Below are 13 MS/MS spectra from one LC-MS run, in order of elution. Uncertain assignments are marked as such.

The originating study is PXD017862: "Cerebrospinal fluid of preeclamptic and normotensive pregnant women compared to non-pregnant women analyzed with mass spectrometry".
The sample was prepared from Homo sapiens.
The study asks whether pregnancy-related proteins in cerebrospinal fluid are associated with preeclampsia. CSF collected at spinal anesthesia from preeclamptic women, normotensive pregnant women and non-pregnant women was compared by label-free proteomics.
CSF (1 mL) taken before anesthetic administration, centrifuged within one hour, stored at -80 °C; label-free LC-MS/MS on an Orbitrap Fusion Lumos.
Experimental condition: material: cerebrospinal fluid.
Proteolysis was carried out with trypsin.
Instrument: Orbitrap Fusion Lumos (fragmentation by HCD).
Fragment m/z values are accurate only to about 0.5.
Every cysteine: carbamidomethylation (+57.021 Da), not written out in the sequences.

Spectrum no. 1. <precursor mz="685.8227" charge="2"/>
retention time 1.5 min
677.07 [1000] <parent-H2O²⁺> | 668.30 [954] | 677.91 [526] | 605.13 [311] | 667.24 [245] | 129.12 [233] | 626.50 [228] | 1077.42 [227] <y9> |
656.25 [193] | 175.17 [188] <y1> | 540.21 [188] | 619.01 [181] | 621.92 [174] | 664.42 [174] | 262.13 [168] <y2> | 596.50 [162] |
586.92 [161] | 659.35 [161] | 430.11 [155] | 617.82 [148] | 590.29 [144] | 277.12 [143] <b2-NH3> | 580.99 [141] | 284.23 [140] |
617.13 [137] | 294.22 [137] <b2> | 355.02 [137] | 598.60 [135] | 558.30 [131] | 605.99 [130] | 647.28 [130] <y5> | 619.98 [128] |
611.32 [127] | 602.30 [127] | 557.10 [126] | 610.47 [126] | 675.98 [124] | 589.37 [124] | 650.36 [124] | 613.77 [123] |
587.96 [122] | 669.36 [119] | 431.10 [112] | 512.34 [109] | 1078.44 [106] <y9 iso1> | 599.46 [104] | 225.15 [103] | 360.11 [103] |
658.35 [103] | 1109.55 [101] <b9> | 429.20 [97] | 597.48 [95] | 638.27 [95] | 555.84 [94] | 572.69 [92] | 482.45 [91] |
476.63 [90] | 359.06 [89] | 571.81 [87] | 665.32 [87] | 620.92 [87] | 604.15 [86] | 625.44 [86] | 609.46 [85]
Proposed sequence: HRAETQ(+0.98)EQQSR
Assignment confidence: low
Runners-up: HRAETQEQQ(+0.98)SR - very low; HRAETQEQ(+0.98)QSR - very low
Taxon: Homo sapiens

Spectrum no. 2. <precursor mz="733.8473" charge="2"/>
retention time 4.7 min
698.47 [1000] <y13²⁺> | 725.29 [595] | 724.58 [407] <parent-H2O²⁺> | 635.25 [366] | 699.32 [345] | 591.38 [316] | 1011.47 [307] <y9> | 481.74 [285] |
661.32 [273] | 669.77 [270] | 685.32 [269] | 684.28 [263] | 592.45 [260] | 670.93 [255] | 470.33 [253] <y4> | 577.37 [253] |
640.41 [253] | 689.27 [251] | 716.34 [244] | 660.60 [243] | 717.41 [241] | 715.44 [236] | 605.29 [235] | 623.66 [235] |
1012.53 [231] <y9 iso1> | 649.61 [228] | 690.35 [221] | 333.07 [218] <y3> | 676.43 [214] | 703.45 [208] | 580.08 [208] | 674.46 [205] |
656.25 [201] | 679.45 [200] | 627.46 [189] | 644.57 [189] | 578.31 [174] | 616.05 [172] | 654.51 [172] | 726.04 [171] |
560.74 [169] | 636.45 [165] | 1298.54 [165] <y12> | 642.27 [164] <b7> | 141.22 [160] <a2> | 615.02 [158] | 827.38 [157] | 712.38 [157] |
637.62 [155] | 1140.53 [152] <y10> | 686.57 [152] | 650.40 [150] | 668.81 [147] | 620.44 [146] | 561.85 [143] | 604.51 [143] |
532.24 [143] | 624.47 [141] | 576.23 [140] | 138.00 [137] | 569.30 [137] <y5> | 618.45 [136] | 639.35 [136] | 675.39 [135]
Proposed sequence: APGTEGQ(+0.98)QQVHGEK
Assignment confidence: moderate
Runners-up: APGTEGQQ(+0.98)QVHGEK - very low; APGTEGQQQ(+0.98)VHGEK - very low
Taxon: Homo sapiens

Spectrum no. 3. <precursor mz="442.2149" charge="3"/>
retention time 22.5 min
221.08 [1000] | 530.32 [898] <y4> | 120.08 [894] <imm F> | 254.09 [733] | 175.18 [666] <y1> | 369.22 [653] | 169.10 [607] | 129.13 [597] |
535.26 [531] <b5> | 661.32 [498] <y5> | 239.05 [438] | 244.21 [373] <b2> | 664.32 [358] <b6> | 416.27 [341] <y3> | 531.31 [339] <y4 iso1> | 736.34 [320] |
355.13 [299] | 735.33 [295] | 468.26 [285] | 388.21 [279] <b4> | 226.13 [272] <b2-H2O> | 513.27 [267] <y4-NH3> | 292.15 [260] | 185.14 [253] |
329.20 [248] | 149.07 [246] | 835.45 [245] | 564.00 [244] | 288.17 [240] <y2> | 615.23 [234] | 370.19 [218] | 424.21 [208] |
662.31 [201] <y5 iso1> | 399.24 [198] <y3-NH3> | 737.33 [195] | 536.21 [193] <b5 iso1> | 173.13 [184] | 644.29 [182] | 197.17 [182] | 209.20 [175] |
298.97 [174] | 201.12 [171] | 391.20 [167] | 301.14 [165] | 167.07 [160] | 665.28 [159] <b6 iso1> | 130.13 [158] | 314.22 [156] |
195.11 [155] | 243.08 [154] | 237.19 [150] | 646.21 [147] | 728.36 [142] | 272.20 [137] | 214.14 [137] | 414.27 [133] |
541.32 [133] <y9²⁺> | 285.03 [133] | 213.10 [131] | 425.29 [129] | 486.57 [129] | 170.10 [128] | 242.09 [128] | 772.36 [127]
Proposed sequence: KDSGFQ(+0.98)MNQLR
Assignment confidence: high
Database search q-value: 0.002
Taxon: Homo sapiens
Order taken from the database: K1-D2, S3-G4

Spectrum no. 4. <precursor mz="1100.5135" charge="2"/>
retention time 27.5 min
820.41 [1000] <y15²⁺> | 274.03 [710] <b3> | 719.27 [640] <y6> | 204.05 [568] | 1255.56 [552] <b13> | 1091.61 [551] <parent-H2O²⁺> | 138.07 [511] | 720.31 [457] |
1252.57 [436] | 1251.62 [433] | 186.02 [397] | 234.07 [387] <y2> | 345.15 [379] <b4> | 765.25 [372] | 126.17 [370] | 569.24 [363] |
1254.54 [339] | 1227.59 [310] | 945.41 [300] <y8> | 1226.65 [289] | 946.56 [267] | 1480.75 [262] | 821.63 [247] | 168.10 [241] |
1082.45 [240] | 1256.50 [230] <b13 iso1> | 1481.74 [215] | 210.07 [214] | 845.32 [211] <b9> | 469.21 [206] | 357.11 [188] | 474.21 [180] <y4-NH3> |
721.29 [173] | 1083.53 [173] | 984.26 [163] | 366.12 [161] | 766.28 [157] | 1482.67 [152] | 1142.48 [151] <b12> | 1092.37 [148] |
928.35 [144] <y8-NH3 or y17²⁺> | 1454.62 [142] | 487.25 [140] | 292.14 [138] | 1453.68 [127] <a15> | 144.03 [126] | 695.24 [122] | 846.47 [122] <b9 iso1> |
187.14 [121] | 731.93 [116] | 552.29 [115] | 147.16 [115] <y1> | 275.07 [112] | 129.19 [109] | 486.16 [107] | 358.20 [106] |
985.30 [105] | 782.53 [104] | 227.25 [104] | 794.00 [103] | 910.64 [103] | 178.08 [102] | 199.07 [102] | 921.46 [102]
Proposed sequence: SGEATDGARPQ(+0.98)ALPEPMQESK
Assignment confidence: moderate

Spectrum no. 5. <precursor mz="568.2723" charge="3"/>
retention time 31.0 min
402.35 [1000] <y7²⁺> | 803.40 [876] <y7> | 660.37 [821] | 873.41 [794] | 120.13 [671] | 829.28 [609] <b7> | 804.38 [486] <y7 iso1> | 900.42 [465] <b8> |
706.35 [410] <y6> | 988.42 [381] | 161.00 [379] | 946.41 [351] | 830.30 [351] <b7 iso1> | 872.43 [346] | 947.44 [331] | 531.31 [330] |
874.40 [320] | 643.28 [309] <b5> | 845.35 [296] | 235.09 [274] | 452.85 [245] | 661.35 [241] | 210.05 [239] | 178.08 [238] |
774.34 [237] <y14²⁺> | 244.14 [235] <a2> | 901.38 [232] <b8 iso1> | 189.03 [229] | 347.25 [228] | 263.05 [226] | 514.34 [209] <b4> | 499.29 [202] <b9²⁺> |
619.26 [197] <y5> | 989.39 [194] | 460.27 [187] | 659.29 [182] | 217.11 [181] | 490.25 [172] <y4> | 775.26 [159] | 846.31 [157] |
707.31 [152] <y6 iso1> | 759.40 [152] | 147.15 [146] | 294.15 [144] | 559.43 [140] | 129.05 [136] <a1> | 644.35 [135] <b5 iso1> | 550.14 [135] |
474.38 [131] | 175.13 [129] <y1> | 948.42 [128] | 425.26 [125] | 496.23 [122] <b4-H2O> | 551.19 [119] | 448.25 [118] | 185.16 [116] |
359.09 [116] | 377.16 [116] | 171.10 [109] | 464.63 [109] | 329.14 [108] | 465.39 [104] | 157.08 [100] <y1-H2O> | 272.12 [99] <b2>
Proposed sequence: RDELEEGAPSQ(+0.98)AMLR
Assignment confidence: very high
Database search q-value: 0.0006
Taxon: Homo sapiens
Order taken from the database: E3-L4, E6-G7, A12-L14

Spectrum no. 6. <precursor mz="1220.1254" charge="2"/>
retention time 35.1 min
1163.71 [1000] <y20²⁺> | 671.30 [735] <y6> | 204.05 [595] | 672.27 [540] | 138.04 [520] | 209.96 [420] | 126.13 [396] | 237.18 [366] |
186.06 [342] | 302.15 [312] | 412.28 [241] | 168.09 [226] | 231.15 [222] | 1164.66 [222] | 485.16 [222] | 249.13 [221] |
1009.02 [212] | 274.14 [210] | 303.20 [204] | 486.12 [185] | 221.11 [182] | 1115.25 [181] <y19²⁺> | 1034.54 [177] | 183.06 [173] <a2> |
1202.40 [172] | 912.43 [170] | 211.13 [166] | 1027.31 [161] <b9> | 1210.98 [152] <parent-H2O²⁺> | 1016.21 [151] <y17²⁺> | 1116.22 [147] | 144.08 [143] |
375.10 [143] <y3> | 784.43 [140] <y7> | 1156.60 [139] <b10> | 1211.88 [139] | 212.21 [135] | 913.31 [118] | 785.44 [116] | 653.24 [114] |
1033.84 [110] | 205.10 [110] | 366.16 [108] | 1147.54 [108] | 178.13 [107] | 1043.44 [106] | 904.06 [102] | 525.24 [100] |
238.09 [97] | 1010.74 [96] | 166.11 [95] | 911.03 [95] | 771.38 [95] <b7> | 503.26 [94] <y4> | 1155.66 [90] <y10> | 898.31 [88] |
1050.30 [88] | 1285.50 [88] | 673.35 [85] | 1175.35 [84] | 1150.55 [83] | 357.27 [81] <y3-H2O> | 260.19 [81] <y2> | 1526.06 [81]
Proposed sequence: LPPTTTCQQQ(+0.98)KEELLPAQDIK
Assignment confidence: low
Runners-up: LPPTTTCQQ(+0.98)QKEELLPAQDIK - very low; LPPTTTCQ(+0.98)QQKEELLPAQDIK - very low
Taxon: Homo sapiens

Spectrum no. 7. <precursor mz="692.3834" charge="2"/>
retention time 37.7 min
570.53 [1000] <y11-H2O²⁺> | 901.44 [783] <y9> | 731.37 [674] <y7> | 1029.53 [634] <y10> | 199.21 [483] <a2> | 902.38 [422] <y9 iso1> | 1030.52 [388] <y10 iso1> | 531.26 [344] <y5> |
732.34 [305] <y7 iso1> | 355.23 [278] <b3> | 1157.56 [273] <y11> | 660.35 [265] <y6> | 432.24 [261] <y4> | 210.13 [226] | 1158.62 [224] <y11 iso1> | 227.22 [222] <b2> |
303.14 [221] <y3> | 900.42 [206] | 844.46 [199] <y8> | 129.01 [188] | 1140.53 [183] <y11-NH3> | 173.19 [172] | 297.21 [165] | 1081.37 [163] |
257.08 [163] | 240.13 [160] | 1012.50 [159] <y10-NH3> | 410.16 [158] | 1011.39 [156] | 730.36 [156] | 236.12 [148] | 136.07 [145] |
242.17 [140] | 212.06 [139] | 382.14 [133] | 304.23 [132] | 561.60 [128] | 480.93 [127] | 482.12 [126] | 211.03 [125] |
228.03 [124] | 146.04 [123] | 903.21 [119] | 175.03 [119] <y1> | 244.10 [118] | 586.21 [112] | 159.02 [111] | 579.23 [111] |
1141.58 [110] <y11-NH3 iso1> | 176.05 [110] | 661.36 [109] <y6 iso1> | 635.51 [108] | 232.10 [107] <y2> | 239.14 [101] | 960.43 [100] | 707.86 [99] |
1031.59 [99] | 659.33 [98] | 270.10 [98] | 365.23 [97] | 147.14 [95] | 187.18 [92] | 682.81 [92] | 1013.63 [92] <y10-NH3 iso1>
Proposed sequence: LLQQGLAQ(+0.98)VEAGR
Assignment confidence: very high
Taxon: Homo sapiens
Order taken from the database: none

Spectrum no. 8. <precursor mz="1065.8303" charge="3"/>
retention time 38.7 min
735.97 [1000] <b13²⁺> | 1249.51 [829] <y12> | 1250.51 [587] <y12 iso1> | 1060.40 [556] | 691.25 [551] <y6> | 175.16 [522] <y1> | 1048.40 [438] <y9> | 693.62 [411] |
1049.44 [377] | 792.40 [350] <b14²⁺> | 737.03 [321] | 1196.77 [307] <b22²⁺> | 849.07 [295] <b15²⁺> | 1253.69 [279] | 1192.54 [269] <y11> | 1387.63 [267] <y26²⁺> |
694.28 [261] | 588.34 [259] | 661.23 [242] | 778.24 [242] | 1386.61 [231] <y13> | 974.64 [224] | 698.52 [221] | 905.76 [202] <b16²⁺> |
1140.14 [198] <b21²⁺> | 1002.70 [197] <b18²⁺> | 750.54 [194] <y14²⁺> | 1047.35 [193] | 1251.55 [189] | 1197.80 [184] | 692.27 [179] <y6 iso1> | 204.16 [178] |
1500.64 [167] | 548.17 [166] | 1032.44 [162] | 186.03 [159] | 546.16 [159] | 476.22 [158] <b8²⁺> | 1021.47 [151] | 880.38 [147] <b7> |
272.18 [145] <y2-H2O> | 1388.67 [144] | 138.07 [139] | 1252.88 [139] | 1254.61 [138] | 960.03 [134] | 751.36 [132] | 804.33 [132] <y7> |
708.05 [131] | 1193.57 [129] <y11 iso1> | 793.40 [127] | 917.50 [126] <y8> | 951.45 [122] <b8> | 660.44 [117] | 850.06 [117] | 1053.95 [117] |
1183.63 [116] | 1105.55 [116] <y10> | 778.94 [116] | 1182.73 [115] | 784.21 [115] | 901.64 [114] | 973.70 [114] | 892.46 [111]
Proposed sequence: RHQEAQ(+0.98)EACSSQGLILHGSGMLLPCGSDR
Assignment confidence: moderate
Runners-up: RHQ(+0.98)EAQEACSSQGLILHGSGMLLPCGSDR - very low
Taxon: Homo sapiens

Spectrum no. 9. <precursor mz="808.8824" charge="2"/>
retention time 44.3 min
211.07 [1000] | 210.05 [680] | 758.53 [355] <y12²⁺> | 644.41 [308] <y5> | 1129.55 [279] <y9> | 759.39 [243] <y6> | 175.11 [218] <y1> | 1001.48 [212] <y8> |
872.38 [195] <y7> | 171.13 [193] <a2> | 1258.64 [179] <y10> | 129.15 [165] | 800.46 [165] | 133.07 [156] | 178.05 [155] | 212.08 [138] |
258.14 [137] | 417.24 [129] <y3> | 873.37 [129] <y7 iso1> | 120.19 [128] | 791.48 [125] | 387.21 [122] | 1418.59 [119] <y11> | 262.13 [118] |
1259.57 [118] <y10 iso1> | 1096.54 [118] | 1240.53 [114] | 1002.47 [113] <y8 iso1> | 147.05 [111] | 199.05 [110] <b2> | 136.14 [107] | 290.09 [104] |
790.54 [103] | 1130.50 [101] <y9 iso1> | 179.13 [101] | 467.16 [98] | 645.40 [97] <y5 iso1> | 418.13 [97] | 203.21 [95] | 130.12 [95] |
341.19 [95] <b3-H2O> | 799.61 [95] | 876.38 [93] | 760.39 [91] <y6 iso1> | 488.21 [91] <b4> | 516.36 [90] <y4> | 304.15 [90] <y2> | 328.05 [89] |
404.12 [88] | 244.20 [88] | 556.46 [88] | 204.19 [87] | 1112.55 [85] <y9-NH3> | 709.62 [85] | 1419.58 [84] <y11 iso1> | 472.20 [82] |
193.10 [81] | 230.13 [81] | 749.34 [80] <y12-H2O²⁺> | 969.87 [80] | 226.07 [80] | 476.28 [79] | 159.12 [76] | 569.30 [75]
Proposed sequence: TPCQ(+0.98)QELDQVLER
Assignment confidence: high
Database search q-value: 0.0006
Taxon: Homo sapiens
Order taken from the database: none

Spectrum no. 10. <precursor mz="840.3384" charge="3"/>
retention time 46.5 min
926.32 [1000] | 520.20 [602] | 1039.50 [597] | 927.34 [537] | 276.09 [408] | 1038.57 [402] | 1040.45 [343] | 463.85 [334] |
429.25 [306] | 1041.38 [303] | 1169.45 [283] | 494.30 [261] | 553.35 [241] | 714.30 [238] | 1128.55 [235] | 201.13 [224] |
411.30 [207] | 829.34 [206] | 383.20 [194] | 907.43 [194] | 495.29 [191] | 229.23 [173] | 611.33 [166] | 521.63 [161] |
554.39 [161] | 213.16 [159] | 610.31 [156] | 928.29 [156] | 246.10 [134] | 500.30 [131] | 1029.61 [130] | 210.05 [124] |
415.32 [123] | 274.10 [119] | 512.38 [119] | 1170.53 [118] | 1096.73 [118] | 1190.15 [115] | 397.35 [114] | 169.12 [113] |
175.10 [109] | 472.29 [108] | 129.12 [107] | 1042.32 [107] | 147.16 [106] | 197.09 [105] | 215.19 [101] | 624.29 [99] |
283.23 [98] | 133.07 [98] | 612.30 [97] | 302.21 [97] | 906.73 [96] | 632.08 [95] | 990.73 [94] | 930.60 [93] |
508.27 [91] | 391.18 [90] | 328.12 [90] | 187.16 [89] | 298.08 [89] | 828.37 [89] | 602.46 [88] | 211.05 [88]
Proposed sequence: no peptide assigned

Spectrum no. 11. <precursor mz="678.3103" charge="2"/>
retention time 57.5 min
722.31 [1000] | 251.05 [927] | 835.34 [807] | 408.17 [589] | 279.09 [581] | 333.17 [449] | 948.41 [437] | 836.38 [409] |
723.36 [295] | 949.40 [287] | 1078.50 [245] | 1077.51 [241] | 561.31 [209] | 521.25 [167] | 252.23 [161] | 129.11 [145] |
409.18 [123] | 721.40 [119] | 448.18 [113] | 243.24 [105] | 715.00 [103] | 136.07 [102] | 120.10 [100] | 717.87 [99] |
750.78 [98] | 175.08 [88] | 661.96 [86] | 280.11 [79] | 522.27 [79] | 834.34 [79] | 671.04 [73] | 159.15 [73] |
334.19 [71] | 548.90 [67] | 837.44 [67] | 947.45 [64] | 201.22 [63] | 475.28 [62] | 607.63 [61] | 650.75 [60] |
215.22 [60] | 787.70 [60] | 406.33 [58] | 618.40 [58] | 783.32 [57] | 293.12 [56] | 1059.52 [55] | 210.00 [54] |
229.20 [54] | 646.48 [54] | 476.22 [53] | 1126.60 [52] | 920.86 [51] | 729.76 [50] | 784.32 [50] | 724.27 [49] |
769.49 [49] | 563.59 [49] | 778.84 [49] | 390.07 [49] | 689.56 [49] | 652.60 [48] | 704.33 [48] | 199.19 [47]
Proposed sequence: no peptide assigned

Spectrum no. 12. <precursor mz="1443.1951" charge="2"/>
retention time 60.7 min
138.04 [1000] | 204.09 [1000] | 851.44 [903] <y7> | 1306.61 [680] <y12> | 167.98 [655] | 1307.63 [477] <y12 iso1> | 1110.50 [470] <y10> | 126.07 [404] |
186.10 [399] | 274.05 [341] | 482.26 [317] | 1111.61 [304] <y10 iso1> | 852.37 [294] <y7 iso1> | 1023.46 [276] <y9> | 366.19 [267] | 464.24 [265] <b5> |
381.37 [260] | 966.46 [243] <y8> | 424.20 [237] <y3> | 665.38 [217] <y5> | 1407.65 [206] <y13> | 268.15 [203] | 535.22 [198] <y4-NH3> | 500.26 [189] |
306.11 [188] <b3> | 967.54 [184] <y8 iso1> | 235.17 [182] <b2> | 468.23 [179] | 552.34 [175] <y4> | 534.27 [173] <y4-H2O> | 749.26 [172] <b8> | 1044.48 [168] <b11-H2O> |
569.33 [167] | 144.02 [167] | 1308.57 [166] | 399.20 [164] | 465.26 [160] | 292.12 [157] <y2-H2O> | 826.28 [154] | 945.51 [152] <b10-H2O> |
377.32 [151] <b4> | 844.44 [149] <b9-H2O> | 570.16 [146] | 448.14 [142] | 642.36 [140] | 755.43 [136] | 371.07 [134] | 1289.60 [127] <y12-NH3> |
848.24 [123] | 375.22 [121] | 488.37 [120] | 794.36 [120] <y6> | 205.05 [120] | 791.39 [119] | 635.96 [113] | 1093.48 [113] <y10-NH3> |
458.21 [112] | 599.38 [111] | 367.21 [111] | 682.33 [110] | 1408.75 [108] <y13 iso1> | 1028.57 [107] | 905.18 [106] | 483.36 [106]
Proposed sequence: AYAASPTSITVTWETPVSGN(+0.98)GEIQNYK
Assignment confidence: very high
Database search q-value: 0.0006
Taxon: Homo sapiens
Order taken from the database: A1-Y2, P6-S8, I9-E14, P16-V17, N25-K27

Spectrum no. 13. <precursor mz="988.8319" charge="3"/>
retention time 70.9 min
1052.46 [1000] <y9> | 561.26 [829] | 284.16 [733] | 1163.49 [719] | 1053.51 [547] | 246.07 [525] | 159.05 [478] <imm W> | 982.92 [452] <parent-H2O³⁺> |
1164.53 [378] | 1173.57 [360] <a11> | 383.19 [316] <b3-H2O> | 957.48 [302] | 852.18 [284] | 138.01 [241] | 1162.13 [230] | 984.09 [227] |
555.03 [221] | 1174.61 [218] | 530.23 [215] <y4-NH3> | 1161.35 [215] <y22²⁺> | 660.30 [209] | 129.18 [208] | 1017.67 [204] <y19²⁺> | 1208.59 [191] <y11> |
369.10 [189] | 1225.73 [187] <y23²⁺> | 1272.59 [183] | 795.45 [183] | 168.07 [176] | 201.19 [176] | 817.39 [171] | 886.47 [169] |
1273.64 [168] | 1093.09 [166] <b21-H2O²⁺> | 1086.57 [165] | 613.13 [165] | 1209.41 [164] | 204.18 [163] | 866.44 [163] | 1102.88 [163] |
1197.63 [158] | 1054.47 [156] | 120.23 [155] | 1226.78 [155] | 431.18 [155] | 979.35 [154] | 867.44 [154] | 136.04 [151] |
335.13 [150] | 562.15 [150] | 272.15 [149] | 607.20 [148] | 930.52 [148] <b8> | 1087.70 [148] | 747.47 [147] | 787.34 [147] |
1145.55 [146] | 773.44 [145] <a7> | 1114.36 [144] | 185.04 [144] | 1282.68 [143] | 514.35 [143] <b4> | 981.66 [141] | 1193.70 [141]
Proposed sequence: ITWLEGTEASLSCVAHGVPPPDVICVR selected as M+1
Assignment confidence: moderate